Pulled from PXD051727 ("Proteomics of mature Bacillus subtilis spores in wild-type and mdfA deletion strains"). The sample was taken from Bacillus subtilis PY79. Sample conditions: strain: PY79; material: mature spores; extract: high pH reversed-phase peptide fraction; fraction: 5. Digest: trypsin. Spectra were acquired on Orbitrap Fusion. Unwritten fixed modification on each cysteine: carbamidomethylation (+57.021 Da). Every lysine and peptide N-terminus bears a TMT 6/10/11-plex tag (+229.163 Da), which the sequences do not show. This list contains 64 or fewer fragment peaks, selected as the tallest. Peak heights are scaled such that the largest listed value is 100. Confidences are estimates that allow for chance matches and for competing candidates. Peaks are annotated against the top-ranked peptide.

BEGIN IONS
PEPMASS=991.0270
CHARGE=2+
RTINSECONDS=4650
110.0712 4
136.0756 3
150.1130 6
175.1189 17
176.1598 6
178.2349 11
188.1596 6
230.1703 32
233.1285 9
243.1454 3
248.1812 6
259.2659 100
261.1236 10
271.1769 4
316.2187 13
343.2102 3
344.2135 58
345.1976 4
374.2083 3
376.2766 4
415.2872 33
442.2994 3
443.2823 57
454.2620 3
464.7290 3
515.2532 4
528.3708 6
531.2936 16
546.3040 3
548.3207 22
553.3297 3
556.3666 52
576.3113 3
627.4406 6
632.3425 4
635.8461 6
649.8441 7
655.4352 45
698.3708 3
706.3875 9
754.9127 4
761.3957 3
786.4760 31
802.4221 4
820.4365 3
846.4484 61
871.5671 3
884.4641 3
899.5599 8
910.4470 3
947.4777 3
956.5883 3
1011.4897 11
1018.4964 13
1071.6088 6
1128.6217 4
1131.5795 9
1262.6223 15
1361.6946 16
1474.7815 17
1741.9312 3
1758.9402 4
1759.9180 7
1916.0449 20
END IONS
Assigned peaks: 175.1189 y1; 548.3207 y4; 706.3875 y6; 910.4470 y8; 344.2135 b1; 443.2823 b2; 556.3666 b3; 655.4352 b4; 786.4760 b5; 899.5599 b6; 956.5883 b7; 1071.6088 b8; 1128.6217 b9; 271.1769 y2-NH3; 531.2936 y4-NH3; 632.3425 y5-NH3; 846.4484 y8-CH4SO; 1018.4964 y10-CH4SO; 1131.5795 y11-CH4SO; 1262.6223 y12-CH4SO; 1361.6946 y13-CH4SO; 1474.7815 y14-CH4SO; 316.2187 a1; 415.2872 a2; 528.3708 a3; 627.4406 a4; 871.5671 a6; 233.1285 int PY-CO; 261.1236 int PY; 374.2083 int PYI; 136.0756 immonium Y; 230.1703 tag ion
Candidate: NVIVMIGDGM[Oxidation]GTPYIR
Assignment confidence: 99%
Modifications: oxidation on M10; Molecular formula: C84[13C]4H146N21[15N]O25S2; Theoretical neutral mass: 1980.0375 Da; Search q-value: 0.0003; Source protein: Alkaline phosphatase 4 (phoA, P19406); Organism: Bacillus subtilis